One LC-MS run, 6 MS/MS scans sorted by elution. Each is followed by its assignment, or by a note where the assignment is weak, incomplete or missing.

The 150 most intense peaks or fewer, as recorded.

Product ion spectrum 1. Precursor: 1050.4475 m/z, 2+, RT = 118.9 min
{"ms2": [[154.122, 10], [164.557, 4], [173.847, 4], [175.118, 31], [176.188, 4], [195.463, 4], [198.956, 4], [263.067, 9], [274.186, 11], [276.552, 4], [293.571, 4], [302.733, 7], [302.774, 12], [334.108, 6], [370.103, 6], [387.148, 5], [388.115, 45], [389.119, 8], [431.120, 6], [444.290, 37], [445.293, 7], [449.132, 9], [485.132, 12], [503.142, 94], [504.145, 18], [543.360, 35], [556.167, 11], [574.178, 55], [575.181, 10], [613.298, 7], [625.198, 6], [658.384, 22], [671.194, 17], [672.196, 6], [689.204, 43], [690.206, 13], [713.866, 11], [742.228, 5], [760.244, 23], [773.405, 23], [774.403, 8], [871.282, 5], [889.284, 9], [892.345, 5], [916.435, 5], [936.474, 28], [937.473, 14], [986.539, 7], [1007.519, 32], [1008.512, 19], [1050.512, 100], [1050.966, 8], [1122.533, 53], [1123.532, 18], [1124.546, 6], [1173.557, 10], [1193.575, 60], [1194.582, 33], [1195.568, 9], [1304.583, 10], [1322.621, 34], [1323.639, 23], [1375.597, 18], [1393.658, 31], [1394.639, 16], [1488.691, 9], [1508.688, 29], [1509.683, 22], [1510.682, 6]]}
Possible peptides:
- QEM[+15.9949]DADAEADAYDDVGLVR isolated at M+1: fairly confident, 90%
- Q[+0.9840]EM[+15.9949]DADAEADAYDDVGLVR: doubtful, 10%
The extra dalton could be deamidation or an isotope peak.
Formula: C85H131N23O37S; Calculated monoisotopic mass: 2097.8797 Da; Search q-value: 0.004
Annotation (top candidate): 175.118 (y1+ +R); 274.186 (y2+ +V); 444.290 (y4+ +GL); 543.360 (y5+ +V); 658.384 (y6+ +D); 773.405 (y7+ +D); 936.474 (y8+ +Y); 1007.519 (y9+ +A); 1122.533 (y10+ +D); 1193.575 (y11+ +A); 1322.621 (y12+ +E); 1393.658 (y13+ +A); 1508.688 (y14+ +D); 388.115 (b3-NH3+); 503.142 (b4-NH3+); 574.178 (b5-NH3+); 689.204 (b6-NH3+); 760.244 (b7-NH3+); 889.284 (b8-NH3+); 263.067 (internal M[+15.9949]D); 334.108 (internal M[+15.9949]DA); 387.148 (internal ADAE); 449.132 (internal M[+15.9949]DAD); 389.119 (b3-NH3+ isotope); 445.293 (y4+ isotope); 504.145 (b4-NH3+ isotope); 575.181 (b5-NH3+ isotope); 690.206 (b6-NH3+ isotope); 774.403 (y7+ isotope); 937.473 (y8+ isotope); 1123.532 (y10+ isotope); 1194.582 (y11+ isotope); 1509.683 (y14+ isotope); 1510.682 (y14+ 2nd isotope)

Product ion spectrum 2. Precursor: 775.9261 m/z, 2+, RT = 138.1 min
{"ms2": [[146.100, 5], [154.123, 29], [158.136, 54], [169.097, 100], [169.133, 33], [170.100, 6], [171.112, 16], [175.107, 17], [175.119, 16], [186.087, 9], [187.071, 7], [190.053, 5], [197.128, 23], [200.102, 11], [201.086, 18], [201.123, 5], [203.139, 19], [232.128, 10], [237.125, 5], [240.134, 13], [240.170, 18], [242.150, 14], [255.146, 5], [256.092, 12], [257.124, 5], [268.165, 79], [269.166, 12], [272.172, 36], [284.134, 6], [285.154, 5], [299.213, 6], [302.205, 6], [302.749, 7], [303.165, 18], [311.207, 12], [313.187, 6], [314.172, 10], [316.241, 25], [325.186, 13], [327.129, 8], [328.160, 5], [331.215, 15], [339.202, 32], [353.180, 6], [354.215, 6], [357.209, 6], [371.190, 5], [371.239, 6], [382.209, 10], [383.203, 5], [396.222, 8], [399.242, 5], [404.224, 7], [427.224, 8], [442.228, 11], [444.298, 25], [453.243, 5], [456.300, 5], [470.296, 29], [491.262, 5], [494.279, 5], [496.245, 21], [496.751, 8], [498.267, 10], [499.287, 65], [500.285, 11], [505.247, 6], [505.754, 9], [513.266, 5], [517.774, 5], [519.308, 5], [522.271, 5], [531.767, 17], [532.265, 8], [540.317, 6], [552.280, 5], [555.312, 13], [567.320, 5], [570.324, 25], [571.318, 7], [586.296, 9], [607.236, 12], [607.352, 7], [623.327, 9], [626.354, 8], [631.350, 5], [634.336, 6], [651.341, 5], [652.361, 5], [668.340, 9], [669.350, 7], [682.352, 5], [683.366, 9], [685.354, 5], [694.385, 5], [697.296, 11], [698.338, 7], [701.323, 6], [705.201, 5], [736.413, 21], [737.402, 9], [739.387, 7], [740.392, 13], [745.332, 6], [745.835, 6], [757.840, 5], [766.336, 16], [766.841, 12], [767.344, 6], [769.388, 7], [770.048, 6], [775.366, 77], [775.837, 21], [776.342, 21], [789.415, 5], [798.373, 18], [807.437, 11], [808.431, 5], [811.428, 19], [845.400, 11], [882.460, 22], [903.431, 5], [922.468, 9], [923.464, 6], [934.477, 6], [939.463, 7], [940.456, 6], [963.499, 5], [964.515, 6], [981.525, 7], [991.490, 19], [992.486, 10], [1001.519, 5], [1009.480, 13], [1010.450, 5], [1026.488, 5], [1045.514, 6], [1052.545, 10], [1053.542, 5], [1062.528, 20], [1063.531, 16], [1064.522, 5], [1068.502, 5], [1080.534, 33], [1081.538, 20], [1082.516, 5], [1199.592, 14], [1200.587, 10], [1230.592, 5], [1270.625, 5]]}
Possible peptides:
- AELQLAGGAAVAPVAGGV: confident, 99%
Formula: C68H115N19O22; Calculated monoisotopic mass: 1549.8464 Da; Error: -5.6 ppm
Annotation: 175.107 (y2+ +GV); 232.128 (y3+ +G); 303.165 (y4+ +A); 499.287 (y6+ +PV); 570.324 (y7+ +A); 201.086 (b2+ +AE); 314.172 (b3+ +L); 442.228 (b4+ +Q); 555.312 (b5+ +L); 626.354 (b6+ +A); 683.366 (b7+ +G); 740.392 (b8+ +G); 811.428 (b9+ +A); 882.460 (b10+ +A); 981.525 (b11+ +V); 285.154 (y4-H2O+); 964.515 (b11-NH3+)

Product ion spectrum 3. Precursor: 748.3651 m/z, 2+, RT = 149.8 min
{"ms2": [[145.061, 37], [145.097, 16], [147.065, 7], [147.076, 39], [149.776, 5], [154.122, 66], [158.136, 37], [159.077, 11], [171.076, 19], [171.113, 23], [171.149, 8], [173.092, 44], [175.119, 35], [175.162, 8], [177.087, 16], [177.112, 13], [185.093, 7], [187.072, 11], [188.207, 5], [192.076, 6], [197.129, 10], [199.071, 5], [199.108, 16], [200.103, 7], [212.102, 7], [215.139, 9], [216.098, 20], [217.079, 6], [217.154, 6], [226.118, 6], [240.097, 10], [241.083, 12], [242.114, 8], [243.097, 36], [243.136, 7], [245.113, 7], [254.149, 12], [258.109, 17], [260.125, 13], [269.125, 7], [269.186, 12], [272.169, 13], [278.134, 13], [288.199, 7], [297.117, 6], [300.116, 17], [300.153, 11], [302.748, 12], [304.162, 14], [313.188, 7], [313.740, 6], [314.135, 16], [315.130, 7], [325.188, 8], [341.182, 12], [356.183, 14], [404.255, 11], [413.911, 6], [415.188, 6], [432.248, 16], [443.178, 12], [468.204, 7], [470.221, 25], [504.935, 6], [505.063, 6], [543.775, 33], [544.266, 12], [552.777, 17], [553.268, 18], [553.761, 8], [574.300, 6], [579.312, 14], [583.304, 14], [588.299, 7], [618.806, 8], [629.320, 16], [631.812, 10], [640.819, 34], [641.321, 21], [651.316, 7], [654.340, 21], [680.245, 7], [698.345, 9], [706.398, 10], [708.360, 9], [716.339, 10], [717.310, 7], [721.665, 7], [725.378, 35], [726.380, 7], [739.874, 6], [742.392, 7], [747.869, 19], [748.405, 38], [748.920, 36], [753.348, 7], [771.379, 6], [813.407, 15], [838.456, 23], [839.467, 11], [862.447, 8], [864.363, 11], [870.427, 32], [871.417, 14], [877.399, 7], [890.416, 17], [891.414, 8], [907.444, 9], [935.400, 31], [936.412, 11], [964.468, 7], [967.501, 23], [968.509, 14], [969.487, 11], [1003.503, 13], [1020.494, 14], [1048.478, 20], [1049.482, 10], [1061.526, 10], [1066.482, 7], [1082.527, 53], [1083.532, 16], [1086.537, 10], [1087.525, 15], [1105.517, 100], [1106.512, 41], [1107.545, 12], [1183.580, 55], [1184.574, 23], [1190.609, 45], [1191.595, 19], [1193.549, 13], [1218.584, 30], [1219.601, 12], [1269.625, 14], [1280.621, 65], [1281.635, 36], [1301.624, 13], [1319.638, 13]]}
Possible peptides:
- SGAPTDELAALGITAS, carrying a sodium ion in place of a proton (+21.982 Da) at an undetermined site: fairly confident, 90%
Annotation: 177.087 (y2+ +AS); 278.134 (y3+ +T); 967.501 (y10+); 1082.527 (y11+ +D); 1183.580 (y12+ +T); 1280.621 (y13+ +P); 145.061 (b2+ +SG); 216.098 (b3+ +A); 680.245 (b7+); 864.363 (b9+ +LA); 935.400 (b10+ +A); 1048.478 (b11+ +L); 1105.517 (b12+ +G); 1218.584 (b13+ +I); 1319.638 (b14+ +T); 159.077 (y2-H2O+); 260.125 (y3-H2O+); 1301.624 (b14-H2O+); 1020.494 (a11+); 226.118 (internal GAP); 313.188 (internal AALG); 314.135 (internal PTD); 968.509 (y10+ isotope); 1049.482 (b11+ isotope); 1083.532 (y11+ isotope); 1106.512 (b12+ isotope); 1184.574 (y12+ isotope); 1281.635 (y13+ isotope)

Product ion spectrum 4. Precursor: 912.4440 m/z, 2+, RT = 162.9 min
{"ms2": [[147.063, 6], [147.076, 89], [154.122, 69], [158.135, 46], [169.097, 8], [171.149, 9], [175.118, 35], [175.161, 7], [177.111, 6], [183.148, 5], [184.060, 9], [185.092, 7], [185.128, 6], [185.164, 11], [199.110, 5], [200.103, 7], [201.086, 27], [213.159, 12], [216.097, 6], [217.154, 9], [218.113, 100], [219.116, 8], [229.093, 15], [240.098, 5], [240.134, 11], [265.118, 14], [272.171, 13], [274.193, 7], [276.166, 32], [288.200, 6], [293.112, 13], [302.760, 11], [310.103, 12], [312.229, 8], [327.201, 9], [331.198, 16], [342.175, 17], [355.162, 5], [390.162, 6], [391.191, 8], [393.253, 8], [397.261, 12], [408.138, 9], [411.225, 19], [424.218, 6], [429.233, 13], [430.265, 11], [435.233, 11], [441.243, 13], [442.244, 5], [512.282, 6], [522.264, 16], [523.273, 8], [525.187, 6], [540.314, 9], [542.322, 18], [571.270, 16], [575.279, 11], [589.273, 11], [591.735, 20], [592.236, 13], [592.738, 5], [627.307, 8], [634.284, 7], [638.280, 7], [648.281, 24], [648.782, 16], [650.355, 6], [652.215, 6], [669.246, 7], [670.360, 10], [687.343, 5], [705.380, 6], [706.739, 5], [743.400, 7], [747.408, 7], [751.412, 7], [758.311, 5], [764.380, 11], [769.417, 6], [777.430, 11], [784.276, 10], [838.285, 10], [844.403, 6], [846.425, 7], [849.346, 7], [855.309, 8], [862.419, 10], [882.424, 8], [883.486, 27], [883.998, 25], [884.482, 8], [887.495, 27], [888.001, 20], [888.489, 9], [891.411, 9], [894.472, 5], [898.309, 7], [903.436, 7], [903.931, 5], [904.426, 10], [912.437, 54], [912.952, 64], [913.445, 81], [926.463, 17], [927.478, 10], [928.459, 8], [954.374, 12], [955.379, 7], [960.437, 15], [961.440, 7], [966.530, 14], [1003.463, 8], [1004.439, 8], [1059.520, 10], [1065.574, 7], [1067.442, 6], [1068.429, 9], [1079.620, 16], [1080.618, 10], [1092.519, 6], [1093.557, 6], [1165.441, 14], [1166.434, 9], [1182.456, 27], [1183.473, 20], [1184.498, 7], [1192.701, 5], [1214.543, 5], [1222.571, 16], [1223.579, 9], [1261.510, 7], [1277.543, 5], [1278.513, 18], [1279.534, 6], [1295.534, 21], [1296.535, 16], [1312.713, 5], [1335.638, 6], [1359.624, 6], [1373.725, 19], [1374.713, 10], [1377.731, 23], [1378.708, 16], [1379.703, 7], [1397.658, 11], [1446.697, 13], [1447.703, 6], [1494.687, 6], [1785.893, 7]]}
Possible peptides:
- YEDNFDAVNNLVVIAQ: confident, 99%
Formula: C81H122N20O28; Calculated monoisotopic mass: 1822.8737 Da; Error: -0.2 ppm
Annotation: 147.076 (y1+ +Q); 218.113 (y2+ +A); 331.198 (y3+ +I); 430.265 (y4+ +V); 293.112 (b2+ +YE); 408.138 (b3+ +D); 669.246 (b5+ +NF); 784.276 (b6+ +D); 855.309 (b7+ +A); 954.374 (b8+ +V); 1068.429 (b9+ +N); 1182.456 (b10+ +N); 1295.534 (b11+ +L); 200.103 (y2-H2O+); 201.086 (y2-NH3+); 652.215 (b5-NH3+); 838.285 (b7-NH3+); 1165.441 (b10-NH3+); 1277.543 (b11-H2O+); 1278.513 (b11-NH3+); 265.118 (a2+); 903.436 (precursor-H2O++); 912.437 (precursor++); 312.229 (internal LVV); 327.201 (internal NLV); 342.175 (internal NNL); 441.243 (internal VNNL); 219.116 (y2+ isotope); 442.244 (internal VNNL isotope); 903.931 (precursor-H2O++ isotope); 904.426 (precursor-H2O++ 2nd isotope); 955.379 (b8+ isotope); 1296.535 (b11+ isotope)

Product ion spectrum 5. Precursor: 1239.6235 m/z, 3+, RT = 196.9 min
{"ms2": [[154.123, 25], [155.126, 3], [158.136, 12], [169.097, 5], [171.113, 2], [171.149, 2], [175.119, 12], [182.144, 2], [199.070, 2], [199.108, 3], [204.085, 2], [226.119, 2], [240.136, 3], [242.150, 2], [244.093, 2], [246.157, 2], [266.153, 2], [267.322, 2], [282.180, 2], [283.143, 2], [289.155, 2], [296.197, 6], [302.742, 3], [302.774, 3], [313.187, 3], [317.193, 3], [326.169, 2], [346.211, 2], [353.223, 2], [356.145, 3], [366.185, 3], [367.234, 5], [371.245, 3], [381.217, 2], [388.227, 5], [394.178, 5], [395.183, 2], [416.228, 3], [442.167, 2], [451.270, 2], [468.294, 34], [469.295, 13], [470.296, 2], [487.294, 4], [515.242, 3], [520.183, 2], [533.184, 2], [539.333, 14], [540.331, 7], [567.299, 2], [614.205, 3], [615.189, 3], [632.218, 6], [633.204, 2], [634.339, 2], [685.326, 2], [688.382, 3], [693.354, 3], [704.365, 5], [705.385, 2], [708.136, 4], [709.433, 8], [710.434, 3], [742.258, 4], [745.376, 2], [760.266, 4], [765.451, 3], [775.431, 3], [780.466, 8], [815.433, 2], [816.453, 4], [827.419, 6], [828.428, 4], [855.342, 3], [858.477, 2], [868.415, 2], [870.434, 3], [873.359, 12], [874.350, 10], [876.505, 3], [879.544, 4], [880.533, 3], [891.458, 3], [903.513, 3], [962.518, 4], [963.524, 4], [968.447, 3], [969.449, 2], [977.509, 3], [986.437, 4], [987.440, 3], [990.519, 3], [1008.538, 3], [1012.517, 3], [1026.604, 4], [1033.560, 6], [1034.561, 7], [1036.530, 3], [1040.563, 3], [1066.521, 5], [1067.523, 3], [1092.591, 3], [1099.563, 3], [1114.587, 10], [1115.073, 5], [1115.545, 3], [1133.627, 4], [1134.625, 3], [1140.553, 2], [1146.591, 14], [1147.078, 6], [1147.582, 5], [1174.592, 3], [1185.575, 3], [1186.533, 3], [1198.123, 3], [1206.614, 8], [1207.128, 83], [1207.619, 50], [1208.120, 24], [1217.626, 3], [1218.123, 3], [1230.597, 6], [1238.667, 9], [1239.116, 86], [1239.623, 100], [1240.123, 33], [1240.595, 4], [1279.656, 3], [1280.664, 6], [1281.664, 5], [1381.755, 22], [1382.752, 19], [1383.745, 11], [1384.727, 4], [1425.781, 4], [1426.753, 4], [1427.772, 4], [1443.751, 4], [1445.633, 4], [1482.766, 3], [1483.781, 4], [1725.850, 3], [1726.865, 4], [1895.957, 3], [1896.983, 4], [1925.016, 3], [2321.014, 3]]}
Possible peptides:
- MSGDNDTQLIQAKMATLGLDQTPEEFVAGLAPPVR isolated at M+3: tentative, 55%
- MSGDNDTQLIQAKMATLGLDQ[+0.9840]TPEEFVAGLAPPVR isolated at M+2: doubtful, 15%
- MSGDN[+0.9840]DTQLIQAKMATLGLDQTPEEFVAGLAPPVR isolated at M+2: doubtful, 15%
- something else: doubtful, 15%
The extra dalton could be deamidation or an isotope peak.
Annotation (top candidate): 175.119 (y1+ +R); 371.245 (y3+ +PV); 468.294 (y4+ +P); 539.333 (y5+ +A); 709.433 (y7+ +GL); 780.466 (y8+ +A); 879.544 (y9+ +V); 1026.604 (y10+ +F); 1381.755 (y13+ +PEE); 1482.766 (y14+ +T); 1725.850 (y16+ +DQ); 1895.957 (y18+ +GL); 451.270 (y4-NH3+); 634.339 (y12-NH3++); 242.150 (internal AGL); 282.180 (internal LAP); 313.187 (internal IQA); 356.145 (internal PEE); 469.295 (y4+ isotope); 470.296 (y4+ 2nd isotope); 540.331 (y5+ isotope); 710.434 (y7+ isotope); 1382.752 (y13+ isotope); 1383.745 (y13+ 2nd isotope); 1483.781 (y14+ isotope); 1726.865 (y16+ isotope)

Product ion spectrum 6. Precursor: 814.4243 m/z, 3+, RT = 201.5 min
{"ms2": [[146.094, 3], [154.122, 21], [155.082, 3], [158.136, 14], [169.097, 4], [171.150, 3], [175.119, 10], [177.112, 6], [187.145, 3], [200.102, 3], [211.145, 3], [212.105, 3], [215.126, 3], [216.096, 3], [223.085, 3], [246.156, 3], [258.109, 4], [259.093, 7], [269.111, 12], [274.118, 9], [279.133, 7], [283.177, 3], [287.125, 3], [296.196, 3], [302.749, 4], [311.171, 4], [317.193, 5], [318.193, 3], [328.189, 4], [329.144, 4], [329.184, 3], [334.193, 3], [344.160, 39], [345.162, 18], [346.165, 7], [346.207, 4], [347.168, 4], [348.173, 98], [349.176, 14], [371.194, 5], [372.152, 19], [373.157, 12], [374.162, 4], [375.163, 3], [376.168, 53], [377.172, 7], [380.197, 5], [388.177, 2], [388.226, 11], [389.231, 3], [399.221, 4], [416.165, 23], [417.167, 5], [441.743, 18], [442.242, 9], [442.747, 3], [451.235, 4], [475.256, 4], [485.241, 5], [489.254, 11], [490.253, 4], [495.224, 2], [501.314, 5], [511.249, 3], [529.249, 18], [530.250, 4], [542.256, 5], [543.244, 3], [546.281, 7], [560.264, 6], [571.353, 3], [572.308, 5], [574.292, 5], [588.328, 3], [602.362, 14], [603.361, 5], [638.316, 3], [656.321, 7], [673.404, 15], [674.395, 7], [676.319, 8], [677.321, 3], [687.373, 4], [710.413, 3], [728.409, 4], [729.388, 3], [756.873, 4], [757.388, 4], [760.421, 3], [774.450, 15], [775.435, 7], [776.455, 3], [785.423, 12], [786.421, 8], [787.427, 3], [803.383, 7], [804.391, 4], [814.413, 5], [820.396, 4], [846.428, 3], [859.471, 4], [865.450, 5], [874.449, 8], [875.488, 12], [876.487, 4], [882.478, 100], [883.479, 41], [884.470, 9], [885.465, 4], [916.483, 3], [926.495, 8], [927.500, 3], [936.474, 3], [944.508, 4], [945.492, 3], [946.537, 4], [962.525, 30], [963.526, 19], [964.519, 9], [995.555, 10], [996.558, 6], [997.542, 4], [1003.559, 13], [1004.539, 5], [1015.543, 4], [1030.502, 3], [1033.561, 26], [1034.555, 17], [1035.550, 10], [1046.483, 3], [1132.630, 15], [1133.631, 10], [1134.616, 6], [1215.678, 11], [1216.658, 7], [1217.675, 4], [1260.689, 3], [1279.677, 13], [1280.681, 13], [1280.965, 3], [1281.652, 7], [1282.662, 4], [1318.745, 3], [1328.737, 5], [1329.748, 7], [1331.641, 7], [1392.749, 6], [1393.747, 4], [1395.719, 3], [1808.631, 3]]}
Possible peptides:
- ADGFIGSSTNLIMVASTTATLAAAR isolated at M+2: fairly confident, 85%
- ADGFIGSSTN[+0.9840]LIMVASTTATLAAAR isolated at M+1: doubtful, 15%
The extra dalton could be deamidation or an isotope peak.
Formula: C104H175N29O36S; Calculated monoisotopic mass: 2438.2475 Da
Annotation (top candidate): 175.119 (y1+ +R); 246.156 (y2+ +A); 317.193 (y3+ +A); 388.226 (y4+ +A); 501.314 (y5+ +L); 602.362 (y6+ +T); 673.404 (y7+ +A); 774.450 (y8+ +T); 875.488 (y9+ +T); 962.525 (y10+ +S); 1033.561 (y11+ +A); 1132.630 (y12+ +V); 944.508 (y10-H2O+); 945.492 (y10-NH3+); 1015.543 (y11-H2O+); 1046.483 (b11-NH3+); 216.096 (a3+); 389.231 (y4+ isotope); 603.361 (y6+ isotope); 876.487 (y9+ isotope); 963.526 (y10+ isotope); 1133.631 (y12+ isotope)

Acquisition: Taxonomy: Chlamydomonas reinhardtii. The study maps in vivo protease substrates of the two metacaspases (type I and type II) of the green alga Chlamydomonas reinhardtii under standard conditions and salt stress. Wild type and each metacaspase mutant were differentially labelled at protein N-termini, mixed 1:1, and N-terminal peptides enriched, giving four mixed samples (two mutants by two conditions). Sample conditions: material: cells; extract: N-terminal peptides enriched by strong cation exchange; mix: wild type (light label) and metacaspase mutant (heavy label). Digestion protease: trypsin. Which instrument and fragmentation? Q Exactive HF and HCD.